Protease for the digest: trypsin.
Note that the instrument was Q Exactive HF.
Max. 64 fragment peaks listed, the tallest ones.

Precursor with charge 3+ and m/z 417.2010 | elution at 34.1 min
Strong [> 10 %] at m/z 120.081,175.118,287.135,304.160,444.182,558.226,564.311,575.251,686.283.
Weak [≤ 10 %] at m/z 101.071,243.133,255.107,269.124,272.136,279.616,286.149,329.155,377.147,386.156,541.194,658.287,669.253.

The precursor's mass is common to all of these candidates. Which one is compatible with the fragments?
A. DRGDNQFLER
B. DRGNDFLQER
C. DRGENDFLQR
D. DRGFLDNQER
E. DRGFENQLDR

Best fit: A

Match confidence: confident
Labelled peaks: 101.071 is imm(Q) | 120.081 is imm(F) | 175.118 is y1 | 243.133 is internal LE | 255.107 is b2-NH3 | 272.136 is b2 | 279.616 is b5 2+ | 286.149 is y2-H2O | 287.135 is y2-NH3 | 304.160 is y2 | 329.155 is b3 | 444.182 is b4 | 541.194 is b5-NH3 | 558.226 is b5 | 564.311 is y4 | 658.287 is a6 | 669.253 is b6-NH3 | 686.283 is b6